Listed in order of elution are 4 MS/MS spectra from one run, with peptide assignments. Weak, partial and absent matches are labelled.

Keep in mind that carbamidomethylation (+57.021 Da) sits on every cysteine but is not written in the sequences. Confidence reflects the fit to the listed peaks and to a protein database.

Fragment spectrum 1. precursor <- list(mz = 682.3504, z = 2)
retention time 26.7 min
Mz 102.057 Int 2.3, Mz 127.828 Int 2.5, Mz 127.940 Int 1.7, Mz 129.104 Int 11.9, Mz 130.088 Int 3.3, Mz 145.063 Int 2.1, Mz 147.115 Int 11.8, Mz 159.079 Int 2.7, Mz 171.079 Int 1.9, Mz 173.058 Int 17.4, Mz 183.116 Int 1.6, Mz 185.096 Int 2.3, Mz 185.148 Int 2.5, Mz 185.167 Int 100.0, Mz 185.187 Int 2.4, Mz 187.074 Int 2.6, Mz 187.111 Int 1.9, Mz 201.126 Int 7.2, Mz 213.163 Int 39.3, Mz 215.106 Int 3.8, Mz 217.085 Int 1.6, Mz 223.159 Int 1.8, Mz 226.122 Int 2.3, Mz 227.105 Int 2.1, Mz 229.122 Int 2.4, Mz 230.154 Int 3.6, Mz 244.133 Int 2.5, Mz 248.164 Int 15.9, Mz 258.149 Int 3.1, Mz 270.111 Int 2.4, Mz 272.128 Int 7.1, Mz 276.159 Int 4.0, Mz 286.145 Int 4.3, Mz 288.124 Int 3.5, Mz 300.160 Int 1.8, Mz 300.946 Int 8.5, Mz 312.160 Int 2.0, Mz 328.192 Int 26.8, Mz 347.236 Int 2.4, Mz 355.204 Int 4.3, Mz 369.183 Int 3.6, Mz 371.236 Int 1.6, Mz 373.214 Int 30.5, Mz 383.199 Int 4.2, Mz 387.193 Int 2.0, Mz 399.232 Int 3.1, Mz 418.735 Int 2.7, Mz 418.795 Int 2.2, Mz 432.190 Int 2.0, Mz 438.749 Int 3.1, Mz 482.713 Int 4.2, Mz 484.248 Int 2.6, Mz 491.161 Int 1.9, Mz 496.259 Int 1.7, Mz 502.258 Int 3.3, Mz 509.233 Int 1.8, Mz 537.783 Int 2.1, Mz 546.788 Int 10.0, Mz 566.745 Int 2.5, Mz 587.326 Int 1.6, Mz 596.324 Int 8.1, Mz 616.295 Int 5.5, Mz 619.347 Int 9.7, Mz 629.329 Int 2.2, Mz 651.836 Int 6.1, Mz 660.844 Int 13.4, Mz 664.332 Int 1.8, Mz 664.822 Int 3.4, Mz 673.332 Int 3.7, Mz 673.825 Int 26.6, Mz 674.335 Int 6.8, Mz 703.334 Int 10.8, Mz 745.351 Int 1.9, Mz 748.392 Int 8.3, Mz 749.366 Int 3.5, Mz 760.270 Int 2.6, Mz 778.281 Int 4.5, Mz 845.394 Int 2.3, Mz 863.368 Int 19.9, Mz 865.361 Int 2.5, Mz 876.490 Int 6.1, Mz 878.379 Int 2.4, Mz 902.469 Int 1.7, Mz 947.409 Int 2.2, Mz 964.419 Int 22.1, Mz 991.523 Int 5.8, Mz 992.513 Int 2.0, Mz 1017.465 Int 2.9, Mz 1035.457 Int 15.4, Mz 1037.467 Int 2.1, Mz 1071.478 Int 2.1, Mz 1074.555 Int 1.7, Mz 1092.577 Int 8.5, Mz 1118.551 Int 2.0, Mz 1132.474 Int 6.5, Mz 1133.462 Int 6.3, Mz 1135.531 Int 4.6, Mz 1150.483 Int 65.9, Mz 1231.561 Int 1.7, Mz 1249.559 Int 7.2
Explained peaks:
| m/z | ion |
|---|---|
| 147.115 | y1 |
| 248.164 | y2 |
| 347.236 | y3 |
| 619.347 | y6 |
| 748.392 | y7 |
| 876.490 | y8 |
| 438.749 | y8++ |
| 991.523 | y9 |
| 496.259 | y9++ |
| 1092.577 | y10 |
| 546.788 | y10++ |
| 596.324 | y11++ |
| 173.058 | b1 |
| 272.128 | b2 |
| 616.295 | b5 |
| 745.351 | b6 |
| 1017.465 | b9 |
| 509.233 | b9++ |
| 129.104 | y1-H2O |
| 130.088 | y1-NH3 |
| 230.154 | y2-H2O |
| 1074.555 | y10-H2O |
| 537.783 | y10-H2O++ |
| 587.326 | y11-H2O++ |
| 145.063 | a1 |
| 244.133 | a2 |
| 673.332 | p-H2O++ |
| 673.825 | p-NH3++ |
| 102.057 | Imm-E |
Best candidate: [Carbamyl]-EVTDKEGNTVTK, probability 90%
Formula: C55H94N16O24 | Calculated monoisotopic mass: 1362.6627 Da | Matched intensity: 26% | Order not shown by the fragments: G7-T9

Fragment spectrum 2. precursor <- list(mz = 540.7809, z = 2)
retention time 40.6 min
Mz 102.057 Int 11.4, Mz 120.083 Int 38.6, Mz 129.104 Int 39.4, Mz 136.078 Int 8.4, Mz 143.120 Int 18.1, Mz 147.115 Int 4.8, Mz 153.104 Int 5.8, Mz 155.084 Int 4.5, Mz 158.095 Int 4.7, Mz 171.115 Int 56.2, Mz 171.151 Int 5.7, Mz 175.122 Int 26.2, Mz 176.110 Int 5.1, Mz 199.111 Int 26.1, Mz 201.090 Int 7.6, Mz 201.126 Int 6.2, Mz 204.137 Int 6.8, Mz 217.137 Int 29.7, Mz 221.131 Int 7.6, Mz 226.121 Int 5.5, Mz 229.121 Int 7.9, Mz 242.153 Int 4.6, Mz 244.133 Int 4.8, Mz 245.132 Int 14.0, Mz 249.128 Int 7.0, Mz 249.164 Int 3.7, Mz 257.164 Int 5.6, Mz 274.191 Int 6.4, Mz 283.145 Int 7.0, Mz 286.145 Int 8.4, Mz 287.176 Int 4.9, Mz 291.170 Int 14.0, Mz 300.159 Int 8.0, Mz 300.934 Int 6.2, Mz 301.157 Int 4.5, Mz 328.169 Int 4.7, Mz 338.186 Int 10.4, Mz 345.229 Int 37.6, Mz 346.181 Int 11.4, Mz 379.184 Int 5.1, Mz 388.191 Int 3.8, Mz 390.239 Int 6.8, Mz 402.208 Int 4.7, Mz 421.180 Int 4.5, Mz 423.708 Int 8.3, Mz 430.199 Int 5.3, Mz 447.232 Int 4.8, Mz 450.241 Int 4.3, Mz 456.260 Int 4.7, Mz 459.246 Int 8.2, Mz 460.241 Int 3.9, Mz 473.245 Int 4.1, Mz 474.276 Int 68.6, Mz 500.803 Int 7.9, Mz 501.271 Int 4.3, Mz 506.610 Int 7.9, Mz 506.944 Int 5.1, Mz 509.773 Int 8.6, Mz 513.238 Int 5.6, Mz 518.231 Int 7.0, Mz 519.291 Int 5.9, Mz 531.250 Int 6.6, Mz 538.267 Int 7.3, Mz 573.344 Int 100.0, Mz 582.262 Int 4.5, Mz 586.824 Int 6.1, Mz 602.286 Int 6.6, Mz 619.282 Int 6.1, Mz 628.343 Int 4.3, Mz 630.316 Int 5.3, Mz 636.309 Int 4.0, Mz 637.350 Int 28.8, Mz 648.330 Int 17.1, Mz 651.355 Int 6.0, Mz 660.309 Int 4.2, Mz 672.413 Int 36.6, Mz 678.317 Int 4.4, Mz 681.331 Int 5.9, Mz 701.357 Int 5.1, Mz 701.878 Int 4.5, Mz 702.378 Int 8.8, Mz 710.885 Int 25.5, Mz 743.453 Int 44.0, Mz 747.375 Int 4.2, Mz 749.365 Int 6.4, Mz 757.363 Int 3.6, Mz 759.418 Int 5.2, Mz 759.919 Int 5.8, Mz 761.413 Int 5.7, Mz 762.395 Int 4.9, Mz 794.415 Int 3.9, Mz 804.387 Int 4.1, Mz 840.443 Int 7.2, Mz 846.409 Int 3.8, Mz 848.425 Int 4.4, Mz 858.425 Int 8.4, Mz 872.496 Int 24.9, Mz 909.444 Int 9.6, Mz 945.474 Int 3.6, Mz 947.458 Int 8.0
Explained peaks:
| m/z | ion |
|---|---|
| 175.122 | y1 |
| 338.186 | y2 |
| 582.262 | y4 |
| 681.331 | y5 |
| 794.415 | y6 |
| 909.444 | y7 |
| 171.115 | b2 |
| 286.145 | b3 |
| 158.095 | y1-NH3 |
| 153.104 | b2-H2O |
| 143.120 | a2 |
| 102.057 | Imm-E |
| 136.078 | Imm-Y |
Best candidate: VADLVEDYR isolated at M+1, probability 80%; else anything else, probability 20%

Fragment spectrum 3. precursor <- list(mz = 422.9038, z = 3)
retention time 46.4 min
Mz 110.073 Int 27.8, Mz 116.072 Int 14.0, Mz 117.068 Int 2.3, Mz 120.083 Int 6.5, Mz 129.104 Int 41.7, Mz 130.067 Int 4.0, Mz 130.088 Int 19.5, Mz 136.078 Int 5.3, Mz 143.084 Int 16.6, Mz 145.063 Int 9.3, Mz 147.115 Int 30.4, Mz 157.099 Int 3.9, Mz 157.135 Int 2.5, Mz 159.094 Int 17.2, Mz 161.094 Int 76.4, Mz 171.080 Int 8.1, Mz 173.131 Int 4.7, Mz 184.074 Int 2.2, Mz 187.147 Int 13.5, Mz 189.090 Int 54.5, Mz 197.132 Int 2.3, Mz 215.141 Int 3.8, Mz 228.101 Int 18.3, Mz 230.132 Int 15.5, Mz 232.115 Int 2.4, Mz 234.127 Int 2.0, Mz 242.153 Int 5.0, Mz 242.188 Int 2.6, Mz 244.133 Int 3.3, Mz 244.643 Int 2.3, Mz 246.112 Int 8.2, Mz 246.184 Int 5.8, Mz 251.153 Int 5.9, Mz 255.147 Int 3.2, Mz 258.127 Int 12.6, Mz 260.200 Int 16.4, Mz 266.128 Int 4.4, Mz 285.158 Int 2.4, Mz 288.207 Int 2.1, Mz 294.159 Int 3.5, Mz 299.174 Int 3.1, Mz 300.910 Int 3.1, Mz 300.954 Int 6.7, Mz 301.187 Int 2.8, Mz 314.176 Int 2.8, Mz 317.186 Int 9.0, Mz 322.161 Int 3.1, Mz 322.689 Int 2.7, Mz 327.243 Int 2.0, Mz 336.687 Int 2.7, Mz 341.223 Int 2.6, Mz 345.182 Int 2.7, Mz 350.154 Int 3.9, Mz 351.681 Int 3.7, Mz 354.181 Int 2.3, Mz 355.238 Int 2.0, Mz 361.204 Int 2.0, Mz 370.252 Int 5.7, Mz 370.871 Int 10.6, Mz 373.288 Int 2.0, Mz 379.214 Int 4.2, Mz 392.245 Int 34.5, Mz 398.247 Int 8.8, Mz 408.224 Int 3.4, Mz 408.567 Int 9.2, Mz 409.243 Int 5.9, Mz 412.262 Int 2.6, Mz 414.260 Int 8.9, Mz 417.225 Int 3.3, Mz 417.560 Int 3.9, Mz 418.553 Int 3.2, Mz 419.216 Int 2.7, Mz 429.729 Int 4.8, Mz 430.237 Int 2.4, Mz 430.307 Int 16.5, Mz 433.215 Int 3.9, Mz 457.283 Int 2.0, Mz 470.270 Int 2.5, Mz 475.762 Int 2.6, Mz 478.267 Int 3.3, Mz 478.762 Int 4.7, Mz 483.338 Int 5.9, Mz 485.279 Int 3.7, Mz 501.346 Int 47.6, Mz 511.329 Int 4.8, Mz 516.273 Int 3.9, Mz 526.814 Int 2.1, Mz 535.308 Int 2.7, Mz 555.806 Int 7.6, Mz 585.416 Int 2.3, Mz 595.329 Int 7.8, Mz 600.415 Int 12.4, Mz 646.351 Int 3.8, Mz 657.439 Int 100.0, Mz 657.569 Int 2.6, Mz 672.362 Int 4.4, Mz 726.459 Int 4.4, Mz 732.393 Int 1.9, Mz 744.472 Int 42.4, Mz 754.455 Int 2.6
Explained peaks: no assignments
Best candidate: unassigned

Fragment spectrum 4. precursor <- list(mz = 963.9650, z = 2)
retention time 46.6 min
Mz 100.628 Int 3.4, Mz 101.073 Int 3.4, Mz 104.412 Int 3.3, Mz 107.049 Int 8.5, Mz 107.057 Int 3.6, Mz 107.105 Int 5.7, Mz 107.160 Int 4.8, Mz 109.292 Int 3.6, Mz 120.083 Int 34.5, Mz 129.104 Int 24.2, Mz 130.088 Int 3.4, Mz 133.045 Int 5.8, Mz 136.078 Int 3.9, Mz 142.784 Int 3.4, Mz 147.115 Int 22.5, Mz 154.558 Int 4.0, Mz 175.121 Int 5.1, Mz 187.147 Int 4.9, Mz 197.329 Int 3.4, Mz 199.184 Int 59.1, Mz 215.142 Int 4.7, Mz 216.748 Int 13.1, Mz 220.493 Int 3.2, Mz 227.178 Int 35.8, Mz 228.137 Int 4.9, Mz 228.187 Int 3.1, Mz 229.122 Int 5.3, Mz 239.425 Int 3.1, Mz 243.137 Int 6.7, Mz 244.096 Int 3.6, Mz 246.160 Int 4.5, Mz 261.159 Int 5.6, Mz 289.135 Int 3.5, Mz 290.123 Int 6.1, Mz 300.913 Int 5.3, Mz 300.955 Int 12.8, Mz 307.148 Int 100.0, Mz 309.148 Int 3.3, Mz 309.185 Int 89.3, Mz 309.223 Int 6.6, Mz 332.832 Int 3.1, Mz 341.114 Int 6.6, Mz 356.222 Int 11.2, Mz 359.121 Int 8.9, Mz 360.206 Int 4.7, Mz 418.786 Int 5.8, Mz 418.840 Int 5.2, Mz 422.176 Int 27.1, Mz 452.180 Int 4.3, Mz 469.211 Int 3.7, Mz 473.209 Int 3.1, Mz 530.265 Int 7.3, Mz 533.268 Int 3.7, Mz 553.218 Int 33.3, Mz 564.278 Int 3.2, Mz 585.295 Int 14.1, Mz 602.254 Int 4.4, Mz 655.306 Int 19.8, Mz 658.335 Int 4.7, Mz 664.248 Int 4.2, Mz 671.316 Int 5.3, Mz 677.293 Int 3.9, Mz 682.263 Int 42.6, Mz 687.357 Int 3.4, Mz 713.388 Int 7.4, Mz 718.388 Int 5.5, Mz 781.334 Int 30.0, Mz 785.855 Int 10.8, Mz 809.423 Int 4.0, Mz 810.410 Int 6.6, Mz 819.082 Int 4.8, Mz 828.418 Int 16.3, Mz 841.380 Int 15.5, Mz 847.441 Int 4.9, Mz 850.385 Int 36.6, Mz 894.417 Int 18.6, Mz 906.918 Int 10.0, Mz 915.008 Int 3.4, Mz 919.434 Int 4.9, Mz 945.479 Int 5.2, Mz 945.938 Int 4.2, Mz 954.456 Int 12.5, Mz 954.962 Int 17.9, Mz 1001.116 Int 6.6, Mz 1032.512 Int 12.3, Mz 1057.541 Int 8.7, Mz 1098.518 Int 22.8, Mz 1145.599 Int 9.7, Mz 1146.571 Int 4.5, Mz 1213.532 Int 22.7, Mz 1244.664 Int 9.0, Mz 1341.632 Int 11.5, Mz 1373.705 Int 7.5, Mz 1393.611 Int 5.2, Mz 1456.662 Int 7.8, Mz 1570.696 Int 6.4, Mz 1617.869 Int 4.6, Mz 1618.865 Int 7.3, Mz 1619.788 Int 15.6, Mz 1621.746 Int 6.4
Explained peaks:
| m/z | ion |
|---|---|
| 147.115 | y1 |
| 307.148 | y2 |
| 422.176 | y3 |
| 553.218 | y4 |
| 682.263 | y5 |
| 781.334 | y6 |
| 894.417 | y7 |
| 1098.518 | y9 |
| 1213.532 | y10 |
| 1341.632 | y11 |
| 671.316 | y11++ |
| 1456.662 | y12 |
| 1570.696 | y13 |
| 785.855 | y13++ |
| 850.385 | y14++ |
| 906.918 | y15++ |
| 227.178 | b2 |
| 356.222 | b3 |
| 585.295 | b5 |
| 713.388 | b6 |
| 828.418 | b7 |
| 1032.512 | b9 |
| 1145.599 | b10 |
| 1244.664 | b11 |
| 1373.705 | b12 |
| 687.357 | b12++ |
| 1619.788 | b14 |
| 129.104 | y1-H2O |
| 130.088 | y1-NH3 |
| 289.135 | y2-H2O |
| 290.123 | y2-NH3 |
| 664.248 | y5-H2O |
| 841.380 | y14-H2O++ |
| 810.410 | b7-H2O |
| 199.184 | a2 |
| 954.456 | p-H2O++ |
| 954.962 | p-NH3++ |
| 215.142 | IE-CO internal |
| 229.122 | VE internal |
| 243.137 | IE internal |
| 244.096 | EN internal |
| 341.114 | END-H2O internal |
| 359.121 | END internal |
| 120.083 | Imm-F |
| 133.045 | Imm-C(cam) |
Best candidate: LIENDKDGFIVEMDCK isolated at M+1, probability 99%
Formula: C82H132N20O29S2 | Calculated monoisotopic mass: 1924.8911 Da | Matched intensity: 68% | Order not shown by the fragments: G8-F9

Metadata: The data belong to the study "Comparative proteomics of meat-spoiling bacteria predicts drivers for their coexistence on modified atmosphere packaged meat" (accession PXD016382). Cleavage enzyme: trypsin. Fragmentation: HCD; instrument: Q Exactive HF-X.